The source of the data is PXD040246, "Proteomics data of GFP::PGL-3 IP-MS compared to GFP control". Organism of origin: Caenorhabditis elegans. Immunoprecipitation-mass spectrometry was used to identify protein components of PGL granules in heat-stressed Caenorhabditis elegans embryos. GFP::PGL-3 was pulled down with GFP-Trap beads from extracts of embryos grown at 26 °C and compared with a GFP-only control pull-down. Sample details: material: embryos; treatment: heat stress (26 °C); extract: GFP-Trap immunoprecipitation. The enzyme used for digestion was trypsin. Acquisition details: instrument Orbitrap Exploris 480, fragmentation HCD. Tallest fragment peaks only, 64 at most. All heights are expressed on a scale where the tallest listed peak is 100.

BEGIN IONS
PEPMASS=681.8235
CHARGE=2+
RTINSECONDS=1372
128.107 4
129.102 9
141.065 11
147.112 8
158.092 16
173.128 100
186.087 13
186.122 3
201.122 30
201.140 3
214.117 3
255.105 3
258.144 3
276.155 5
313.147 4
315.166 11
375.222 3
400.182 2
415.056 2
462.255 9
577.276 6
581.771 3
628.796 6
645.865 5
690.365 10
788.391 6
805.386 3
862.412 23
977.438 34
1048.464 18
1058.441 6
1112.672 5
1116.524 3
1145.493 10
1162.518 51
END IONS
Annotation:
147.112  y1 +K
276.155  y2 +E
375.222  y3 +V
462.255  y4 +S
577.276  y5 +D
690.365  y6 +L
805.386  y7 +D
862.412  y8 +G
977.438  y9 +D
1162.518  y11 +NA
201.122  b2 +TV
315.166  b3 +N
129.102  y1-H2O
258.144  y2-H2O
1145.493  y11-NH3
173.128  a2
158.092  NA-CO internal
186.087  NA internal
186.122  VN-CO internal
214.117  VN internal
400.182  VNAD internal
Proposed sequence: TVNADGDLDSVEK
Certainty: 0.99
Runners-up: none
PTMs: none
Monoisotopic mass: 1361.6311 Da
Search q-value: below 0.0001
Protein: Thymidylate kinase (dtmk-1, Q22018)
Position in protein: 185-197
Stretches of unproven order: T1-V2